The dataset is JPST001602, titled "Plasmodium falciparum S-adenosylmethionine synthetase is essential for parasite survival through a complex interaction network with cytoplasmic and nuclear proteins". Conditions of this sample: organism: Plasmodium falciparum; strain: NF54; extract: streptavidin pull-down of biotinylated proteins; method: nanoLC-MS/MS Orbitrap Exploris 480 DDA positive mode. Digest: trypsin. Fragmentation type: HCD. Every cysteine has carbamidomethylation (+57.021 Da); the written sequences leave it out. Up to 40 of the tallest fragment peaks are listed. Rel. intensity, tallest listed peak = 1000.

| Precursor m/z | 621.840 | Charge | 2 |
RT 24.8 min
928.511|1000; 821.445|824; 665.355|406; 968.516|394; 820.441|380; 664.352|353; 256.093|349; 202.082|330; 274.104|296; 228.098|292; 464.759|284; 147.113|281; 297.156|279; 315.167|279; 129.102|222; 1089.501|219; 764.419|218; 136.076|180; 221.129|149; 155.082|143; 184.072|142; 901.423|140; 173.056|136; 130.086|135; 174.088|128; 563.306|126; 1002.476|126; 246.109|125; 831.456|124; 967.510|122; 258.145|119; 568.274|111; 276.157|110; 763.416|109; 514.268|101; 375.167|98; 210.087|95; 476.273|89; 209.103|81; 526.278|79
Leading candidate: NSIPGGENITLK
Chance of being right: 90%
Modified residues: none
Formula: C53H91N15O19
Calculated mass: 1241.6616 Da
Backbone bonds with an ion: 4 of 11
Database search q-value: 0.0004
Residues whose order the peaks leave open: N1-S2, G5-L11
Labelled peaks:
- y1-H2O, 129.10
- y1-NH3, 130.09
- y1, 147.11
- a2, 174.09
- b2-H2O, 184.07
- b2, 202.08
- b3-H2O, 297.16
- b3, 315.17
- y9^2, 464.76
- internal-PGGENI, 568.27
- y8, 831.46
- y9, 928.51
Further peaks fit a co-eluting peptide: GPSTCNLGYFK/2 at m/z 622.29, with b2 155.08, y4 514.27, y7 901.42, y8 1002.48, y9 1089.50